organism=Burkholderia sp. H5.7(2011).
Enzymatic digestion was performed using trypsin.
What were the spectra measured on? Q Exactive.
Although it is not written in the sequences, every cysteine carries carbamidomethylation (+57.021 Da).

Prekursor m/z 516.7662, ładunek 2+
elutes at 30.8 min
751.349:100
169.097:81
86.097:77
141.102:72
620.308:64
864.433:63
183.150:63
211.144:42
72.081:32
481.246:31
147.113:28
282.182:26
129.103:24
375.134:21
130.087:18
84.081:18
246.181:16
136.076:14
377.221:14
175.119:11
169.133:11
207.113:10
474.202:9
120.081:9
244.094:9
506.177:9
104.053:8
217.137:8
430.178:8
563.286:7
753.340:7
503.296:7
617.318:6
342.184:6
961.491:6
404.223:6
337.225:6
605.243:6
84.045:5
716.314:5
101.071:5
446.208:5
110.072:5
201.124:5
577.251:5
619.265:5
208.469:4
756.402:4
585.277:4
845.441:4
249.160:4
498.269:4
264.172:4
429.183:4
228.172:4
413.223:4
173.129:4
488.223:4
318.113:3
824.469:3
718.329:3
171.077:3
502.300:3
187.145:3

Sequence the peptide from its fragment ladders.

A precursor at m/z 516.7662 with charge 2+ means a neutral mass of 1031.518 Da.

y series, reading in from the C-terminus, initial value water plus a proton (19.018):
y1 147.113: +128.095 = K
y2 246.181: +99.068 = V
y3 377.221: +131.040 = M
y? 563.286: +186.065 = a mass that would fit W, or A + D, or E + G
y? 620.308: +57.022 = G
y? 751.349: +131.041 = M
y? 864.433: +113.084 = L/I
y? 961.491: +97.058 = P
Gap between the last y ion and the whole peptide (MH+): 71.03 = A

Take a proton (1.007) as the start and read the b series from the N-terminus:
b2 169.097: +168.090 = a mass that would fit A + P
b3 282.182: +113.085 = L/I
b4 413.223: +131.041 = M

Combined: APLMG[186.065 Da]MVK. These steps give only the mass of each gap. L = Leu or Ile.

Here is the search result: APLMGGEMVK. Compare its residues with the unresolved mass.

The gap of 186.065 is GE, calculated 186.064.
Peptide mass: 1031.514 Da (calculated).

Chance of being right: 99%
Assignments:
72.08,imm V
84.05,imm E-H2O
84.08,imm K-NH3
86.10,imm L/I
104.05,imm M
129.10,y(1)-H2O
130.09,y(1)-NH3
141.10,a(2)
147.11,y(1)
169.10,b(2)
183.15,internal PL-CO
211.14,internal PL
228.17,y(2)-H2O
244.09,internal GGE
246.18,y(2)
264.17,b(3)-H2O
282.18,b(3)
318.11,internal GEM
342.18,internal PLM
375.13,internal MGGE
377.22,y(3)
413.22,b(4)
481.25,y(9)++
563.29,y(5)
620.31,y(6)
751.35,y(7)
864.43,y(8)
961.49,y(9)